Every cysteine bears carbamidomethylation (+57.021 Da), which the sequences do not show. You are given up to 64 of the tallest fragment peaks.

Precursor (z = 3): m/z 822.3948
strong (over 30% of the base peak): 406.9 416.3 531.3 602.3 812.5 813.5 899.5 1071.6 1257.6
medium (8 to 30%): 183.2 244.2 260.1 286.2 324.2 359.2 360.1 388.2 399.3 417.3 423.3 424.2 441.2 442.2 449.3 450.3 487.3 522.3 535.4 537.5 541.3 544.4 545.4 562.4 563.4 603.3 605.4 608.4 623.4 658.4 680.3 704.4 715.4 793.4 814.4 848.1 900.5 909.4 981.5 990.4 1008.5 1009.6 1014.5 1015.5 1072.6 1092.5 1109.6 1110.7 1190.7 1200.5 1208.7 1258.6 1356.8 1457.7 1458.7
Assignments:
y3	359.2
y4	416.3
y5	531.3
y6	602.3
y7	715.4
y8	812.5
y8++	406.9
y9	899.5
y9++	450.3
y10	1014.5
y11	1071.6
y12	1200.5
y13	1257.6
y14	1356.8
y15	1457.7
b4	388.2
b5	487.3
b8	909.4
b9	1008.5
b10	1109.6
b11	1208.7
y4-NH3	399.3
b11-H2O	1190.7
y2-H2O or b5++	244.2
b9-H2O or y19++	990.4
y4 isotope	417.3
y6 isotope	603.3
y8 isotope	813.5
y9 isotope	900.5
y10 isotope	1015.5
y11 isotope	1072.6
b10 isotope	1110.7
y13 isotope	1258.6
y15 isotope	1458.7
Best candidate: GSNEVVWHVTVGEGDSPIADGPSR
Estimated probability: 99%
PTMs: none; Monoisotopic mass: 2464.1619 Da; Bonds covered: 16 of 23; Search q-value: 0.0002

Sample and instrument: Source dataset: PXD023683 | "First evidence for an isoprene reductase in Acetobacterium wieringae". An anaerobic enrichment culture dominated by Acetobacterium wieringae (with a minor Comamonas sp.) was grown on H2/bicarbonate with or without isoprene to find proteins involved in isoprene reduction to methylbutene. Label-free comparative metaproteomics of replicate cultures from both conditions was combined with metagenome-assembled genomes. Proteins were subjected to digestion with trypsin. Mass spectrometer Orbitrap Fusion Lumos, fragmentation HCD. Low-resolution MS/MS; allow 0.5 m/z on fragment masses.